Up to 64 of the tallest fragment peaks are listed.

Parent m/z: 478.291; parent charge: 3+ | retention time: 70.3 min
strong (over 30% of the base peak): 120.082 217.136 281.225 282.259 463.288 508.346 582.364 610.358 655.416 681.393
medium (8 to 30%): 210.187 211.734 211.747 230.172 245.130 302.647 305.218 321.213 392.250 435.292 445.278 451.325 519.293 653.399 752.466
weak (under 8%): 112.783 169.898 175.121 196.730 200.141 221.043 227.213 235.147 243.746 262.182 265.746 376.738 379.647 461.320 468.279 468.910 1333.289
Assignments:
451.33  y1
508.35  y2
655.42  y3
752.47  y4
376.74  y4 2+
392.25  b1
463.29  b2
610.36  b3
681.39  b4
445.28  b2-H2O
435.29  a2
582.36  a3
653.40  a4
217.14  internal-PF-CO
245.13  internal-PF
120.08  imm. F
305.22  intact tag
Sequence: [TMTpro]-SAFAPFGK[TMTpro], near certain
PTMs: a TMTpro tag on the N-terminus and a TMTpro tag on K8
Chemical formula: C56[13C]14H107N11[15N]4O16
Calculated mass: 1431.8371 Da
Intensity explained: 72%
Bond coverage: 7 of 7
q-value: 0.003
Protein: Nucleolysin TIAR (Tial1, P70318)
Taxon: Mus musculus
Residues the ladder does not order: none

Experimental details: Organism: Mus musculus. Sample conditions: material: whole brain. Cleaved with trypsin. Acquired on Q Exactive HF-X with HCD.